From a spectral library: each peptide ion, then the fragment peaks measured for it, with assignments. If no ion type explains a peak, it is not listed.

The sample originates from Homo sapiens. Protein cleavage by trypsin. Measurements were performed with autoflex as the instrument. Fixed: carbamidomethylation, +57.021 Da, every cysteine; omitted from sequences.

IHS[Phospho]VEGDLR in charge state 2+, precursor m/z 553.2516
[251.1478] 150 b2 / [288.2008] 526 y2 / [320.1682] 120 b3-H3PO4 /
[418.1512] 93 b3 / [419.2328] 98 b4-H3PO4 / [447.7206] 209 y8-H3PO4++ /
[460.2535] 177 y4 / [487.7082] 63 y8-H2O++ / [496.7106] 967 y8++ /
[504.2648] 460 parent-H3PO4++ / [544.2466] 82 parent-H2O++ / [571.2762] 53 y5-H2O /
[589.2933] 339 y5 / [688.3574] 344 y6 / [720.3273] 212 b7-H3PO4 /
[757.3835] 999 y7-H3PO4 / [818.3046] 401 b7 / [855.3568] 775 y7 /
[894.4331] 83 y8-H3PO4
Estimated probability: 99%

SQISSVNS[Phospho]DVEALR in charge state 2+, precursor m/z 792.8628
[216.0973] 367 b2 / [329.1779] 384 b3 / [485.2308] 188 b5-H2O /
[488.2800] 212 y4 / [579.7889] 164 y11-H3PO4++ / [584.3043] 554 b6-H2O /
[587.3463] 230 y5 / [636.3243] 169 y12-H3PO4++ / [685.3191] 705 y12++ /
[702.3763] 205 y6 / [740.8398] 105 y13-NH3++ / [743.8788] 374 parent-H3PO4++ /
[784.3554] 319 parent-NH3++ / [869.3694] 337 y7 / [885.4396] 617 y8-H3PO4 /
[983.4203] 579 y8 / [984.5045] 118 y9-H3PO4 / [1071.5454] 164 y10-H3PO4 /
[1158.5789] 359 y11-H3PO4 / [1169.5205] 537 y10 / [1256.5514] 999 y11 /
[1369.6292] 350 y12
Estimated probability: 99%